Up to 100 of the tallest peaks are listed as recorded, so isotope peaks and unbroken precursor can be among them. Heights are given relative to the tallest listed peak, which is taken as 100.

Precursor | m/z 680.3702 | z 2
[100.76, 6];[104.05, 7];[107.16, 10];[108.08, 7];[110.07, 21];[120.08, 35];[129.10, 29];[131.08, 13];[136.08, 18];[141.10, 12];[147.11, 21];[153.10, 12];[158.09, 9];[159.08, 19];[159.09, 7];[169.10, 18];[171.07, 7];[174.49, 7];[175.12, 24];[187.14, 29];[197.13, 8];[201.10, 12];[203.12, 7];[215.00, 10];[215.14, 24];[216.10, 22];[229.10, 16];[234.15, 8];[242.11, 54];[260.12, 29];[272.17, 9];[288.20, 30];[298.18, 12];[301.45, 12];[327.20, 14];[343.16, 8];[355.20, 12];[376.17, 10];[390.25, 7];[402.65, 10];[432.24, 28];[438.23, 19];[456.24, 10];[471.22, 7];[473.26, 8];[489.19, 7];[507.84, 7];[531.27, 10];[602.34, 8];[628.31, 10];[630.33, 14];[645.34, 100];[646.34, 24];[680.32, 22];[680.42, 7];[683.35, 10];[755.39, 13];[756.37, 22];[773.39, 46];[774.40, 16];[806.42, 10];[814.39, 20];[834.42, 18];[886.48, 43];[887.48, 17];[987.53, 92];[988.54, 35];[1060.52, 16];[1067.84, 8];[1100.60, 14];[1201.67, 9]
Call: SATITLQPMEIR
Posterior probability: 99%
Elemental formula: C58H102N16O19S
Calculated mass: 1358.7228 Da
Precursor error: +2.2 ppm
Share of listed intensity explained: 57%
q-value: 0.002
Measured neutral mass: 1358.726 Da
Cleavage: one end was not made by the enzyme
Interpreted peaks: 645.34 is y5, 987.53 is y8, 242.11 is b3-18, 773.39 is y6, 886.48 is y7, 988.54 is y8 13C, 288.20 is y2, 260.12 is b3, 187.14 is internal TI-28, 215.14 is internal TI, 175.12 is y1, 646.34 is y5 13C, 756.37 is y6-17, 159.08 is b2, 887.48 is y7 13C, 229.10 is internal PM, 774.40 is y6 13C, 1100.60 is y9, 131.08 is a2, 755.39 is y6-18, 201.10 is internal PM-28, 355.20 is b4-18, 628.31 is y5-17, 456.24 is b5-18, 158.09 is y1-17, 1201.67 is y10, 197.13 is internal TI-18, 104.05 is M immonium

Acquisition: Species: Sus scrofa domesticus. Peptides were generated by digestion with trypsin. The mass spectrometer used was Q Exactive HF, with HCD as the fragmentation method.